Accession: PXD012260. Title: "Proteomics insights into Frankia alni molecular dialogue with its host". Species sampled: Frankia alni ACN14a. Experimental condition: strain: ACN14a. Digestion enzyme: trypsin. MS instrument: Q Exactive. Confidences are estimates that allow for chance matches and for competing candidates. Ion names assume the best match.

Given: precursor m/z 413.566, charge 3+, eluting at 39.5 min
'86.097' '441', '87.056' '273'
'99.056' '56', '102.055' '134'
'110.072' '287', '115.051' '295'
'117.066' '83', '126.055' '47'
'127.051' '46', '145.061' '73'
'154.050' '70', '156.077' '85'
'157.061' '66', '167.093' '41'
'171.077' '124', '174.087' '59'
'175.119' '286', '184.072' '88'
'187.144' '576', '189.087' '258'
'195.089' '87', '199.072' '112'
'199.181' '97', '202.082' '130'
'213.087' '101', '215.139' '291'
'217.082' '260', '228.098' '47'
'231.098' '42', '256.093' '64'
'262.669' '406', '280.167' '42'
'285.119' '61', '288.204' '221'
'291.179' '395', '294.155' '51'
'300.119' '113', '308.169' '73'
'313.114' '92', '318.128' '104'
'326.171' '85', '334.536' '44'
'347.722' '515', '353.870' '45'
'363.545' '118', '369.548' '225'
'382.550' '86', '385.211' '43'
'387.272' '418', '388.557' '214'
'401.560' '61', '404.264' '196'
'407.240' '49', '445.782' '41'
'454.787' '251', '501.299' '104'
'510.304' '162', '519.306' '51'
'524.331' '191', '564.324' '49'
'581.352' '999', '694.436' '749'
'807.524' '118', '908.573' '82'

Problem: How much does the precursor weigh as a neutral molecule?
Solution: Neutral mass: 1237.676 Da; formula: (m/z − 1.00728) × 3.

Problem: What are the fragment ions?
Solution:
y1 +R	175.119
y2 +L	288.204
y3 +V	387.272
y4 +H	524.331
y4^2+	262.669
y5 +G	581.352
y5^2+	291.179
y6 +L	694.436
y6^2+	347.722
y7 +L	807.524
y7^2+	404.264
y8 +T	908.573
y8^2+	454.787
y9^2+ +E	519.306
b2 +GG	115.051
b3 +S	202.082
y5-NH3	564.324
y8-H2O^2+	445.782
y9-H2O^2+	510.304
b3-H2O	184.072
b4-H2O	313.114
a2	87.056
a3	174.087
int. GS-CO	117.066
int. GS-H2O	127.051
int. GS	145.061
int. GH-CO	167.093
int. TL-CO	187.144
int. SE-CO	189.087
int. GH	195.089
int. SE-H2O	199.072
int. ET-H2O	213.087
int. TL	215.139
int. SE	217.082
int. ET	231.098
int. GHV	294.155
int. SET-H2O	300.119
int. SET	318.128
int. LGHV	407.240
immonium L/I	86.097
immonium E	102.055
immonium H	110.072

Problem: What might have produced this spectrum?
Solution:
  GGSETLLGHVLR	0.99

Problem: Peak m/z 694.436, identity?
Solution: m/z 694.436 corresponds to y6, i.e. the last 6 residues (LGHVLR), charge 1+.

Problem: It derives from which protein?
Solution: Oxidoreductase (FRAAL0954, Q0RS45), residues 81 to 92.

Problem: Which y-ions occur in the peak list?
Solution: y1, y2, y3, y4, y5, y6, y7, y8 and y9.